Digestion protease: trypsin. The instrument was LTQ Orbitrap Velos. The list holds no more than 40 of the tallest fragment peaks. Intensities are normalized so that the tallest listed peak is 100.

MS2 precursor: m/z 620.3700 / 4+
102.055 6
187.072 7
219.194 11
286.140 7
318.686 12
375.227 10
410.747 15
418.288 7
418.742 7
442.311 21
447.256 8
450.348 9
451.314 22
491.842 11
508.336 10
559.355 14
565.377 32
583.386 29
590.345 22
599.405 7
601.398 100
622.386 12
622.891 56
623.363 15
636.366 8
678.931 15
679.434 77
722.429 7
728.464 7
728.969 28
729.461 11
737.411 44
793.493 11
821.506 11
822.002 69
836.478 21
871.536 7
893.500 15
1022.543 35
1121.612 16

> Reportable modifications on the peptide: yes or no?
Yes, it is modified: an iTRAQ 8-plex tag on the N-terminus, an iTRAQ 8-plex tag on K13 and an iTRAQ 8-plex tag on K14.

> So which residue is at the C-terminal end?
Lysine, symbol K.

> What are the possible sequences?
[+304.2054]-LGDFVGEVIDFVK[+304.2054]K[+304.2054] (high)

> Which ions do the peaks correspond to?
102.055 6 E immonium
187.072 7 GE internal
219.194 11 n/a
286.140 7 VGE internal
318.686 12 n/a
375.227 10 n/a
410.747 15 n/a
418.288 7 n/a
418.742 7 n/a
442.311 21 y2 2+
447.256 8 n/a
450.348 9 n/a
451.314 22 y1
491.842 11 y3 2+
508.336 10 n/a
559.355 14 n/a
565.377 32 y4 2+
583.386 29 n/a
590.345 22 b3
599.405 7 n/a
601.398 100 n/a
622.386 12 n/a
622.891 56 y5 2+
623.363 15 n/a
636.366 8 n/a
678.931 15 n/a
679.434 77 y6 2+
722.429 7 n/a
728.464 7 n/a
728.969 28 y7 2+
729.461 11 n/a
737.411 44 b4
793.493 11 y8 2+
821.506 11 n/a
822.002 69 y9 2+
836.478 21 b5
871.536 7 y10 2+
893.500 15 b6
1022.543 35 b7
1121.612 16 b8

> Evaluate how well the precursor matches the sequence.
Calculated m/z 620.3738 implies an error of -6.2 ppm.

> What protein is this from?
CRAL-TRIO domain-containing protein (PTTT1_LOCUS11310, A0A8J9S1F3), residues 333 to 346.

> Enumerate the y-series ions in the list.
y1, y2, y3, y4, y5, y6, y7, y8, y9 and y10.